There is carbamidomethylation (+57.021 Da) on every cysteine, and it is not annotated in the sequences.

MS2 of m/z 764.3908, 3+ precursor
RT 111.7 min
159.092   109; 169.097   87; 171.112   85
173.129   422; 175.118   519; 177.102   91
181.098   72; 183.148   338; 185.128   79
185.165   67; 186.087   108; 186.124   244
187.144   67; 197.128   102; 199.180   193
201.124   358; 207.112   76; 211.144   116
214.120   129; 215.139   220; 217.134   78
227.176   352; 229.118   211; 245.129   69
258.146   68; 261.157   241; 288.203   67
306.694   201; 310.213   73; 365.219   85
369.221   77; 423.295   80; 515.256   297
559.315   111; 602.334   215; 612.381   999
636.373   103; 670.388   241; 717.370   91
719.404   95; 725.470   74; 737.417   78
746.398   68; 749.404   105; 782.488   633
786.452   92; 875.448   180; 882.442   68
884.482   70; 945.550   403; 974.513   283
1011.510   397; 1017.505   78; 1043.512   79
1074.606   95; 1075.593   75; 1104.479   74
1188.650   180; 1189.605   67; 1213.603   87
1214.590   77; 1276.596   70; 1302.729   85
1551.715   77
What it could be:
1) NVCQTCLLDLEYGLPIQVR (very strong)
PTMs: only the fixed ones
Elemental formula: C99H163N27O31S2
Calculated monoisotopic mass: 2290.1450 Da
Explained intensity: 31%
Backbone bonds with an ion: 8 of 18
Protein's organism: Homo sapiens
Marked peaks: {"y5": 612.381, "y7": 782.488, "y1": 175.118, "y8": 945.550, "a2": 186.124, "y5²⁺": 306.694, "b2": 214.120, "y9": 1074.606, "b9": 1104.479, "y6": 725.470}

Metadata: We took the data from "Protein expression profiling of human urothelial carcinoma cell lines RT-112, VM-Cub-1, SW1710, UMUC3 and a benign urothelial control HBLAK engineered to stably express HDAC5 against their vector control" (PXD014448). The biological source of the sample is Homo sapiens. Recorded for this sample: strain: VM-CUB-1; material: cultured cells; genotype: HDAC5 overexpression (lentiviral); health: urothelial carcinoma; medium: DMEM GlutaMAX with 10% fetal calf serum. The proteins underwent trypsin digestion. The instrument was Q Exactive, and the fragmentation method was HCD.